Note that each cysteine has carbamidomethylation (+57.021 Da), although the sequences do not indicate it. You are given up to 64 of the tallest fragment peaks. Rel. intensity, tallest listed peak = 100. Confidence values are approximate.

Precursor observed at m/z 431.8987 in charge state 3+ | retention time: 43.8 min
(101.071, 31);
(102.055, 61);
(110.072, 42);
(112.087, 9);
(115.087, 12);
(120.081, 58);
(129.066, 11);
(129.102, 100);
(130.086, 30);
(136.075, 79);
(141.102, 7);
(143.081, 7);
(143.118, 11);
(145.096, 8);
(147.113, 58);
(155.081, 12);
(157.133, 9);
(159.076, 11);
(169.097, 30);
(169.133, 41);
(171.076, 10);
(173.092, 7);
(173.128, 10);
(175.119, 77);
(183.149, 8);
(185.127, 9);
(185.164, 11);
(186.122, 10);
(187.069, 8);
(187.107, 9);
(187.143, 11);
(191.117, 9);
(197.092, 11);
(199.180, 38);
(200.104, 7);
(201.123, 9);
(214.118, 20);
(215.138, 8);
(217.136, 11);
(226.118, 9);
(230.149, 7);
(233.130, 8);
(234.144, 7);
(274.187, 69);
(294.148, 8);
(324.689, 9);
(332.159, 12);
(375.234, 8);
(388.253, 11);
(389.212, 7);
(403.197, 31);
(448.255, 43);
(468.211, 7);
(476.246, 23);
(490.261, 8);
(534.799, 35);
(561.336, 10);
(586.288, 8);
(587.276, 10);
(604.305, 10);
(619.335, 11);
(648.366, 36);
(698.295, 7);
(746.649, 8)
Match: KGVYIEQSDVR (near certain)
Chemical formula: C56H92N16O19
Monoisotopic mass: 1292.6725 Da
Explained intensity: 36%
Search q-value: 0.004
Measured neutral mass: 1292.674 Da
Residues the ladder does not order: K1-G2, V3-Y4
Marked peaks:
Imm-Q: 101.071
Imm-E: 102.055
Imm-R-NH3: 112.087
Imm-Y: 136.075
b2-NH3: 169.097
y1: 175.119
b2: 186.122
y2: 274.187
y3: 389.212
b4: 448.255
y4: 476.246
b5: 561.336
y5-H2O: 586.288
y5-NH3: 587.276
y5: 604.305

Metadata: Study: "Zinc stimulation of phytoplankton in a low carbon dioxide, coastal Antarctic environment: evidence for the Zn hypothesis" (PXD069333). Recorded for this sample: organism: marine phytoplankton community (marine metagenome); material: seawater particulate biomass on GFF filter; setting: coastal Antarctic surface ocean, shipboard incubation; treatment: iron + zinc. Digested with trypsin. Spectra were acquired on Orbitrap Fusion.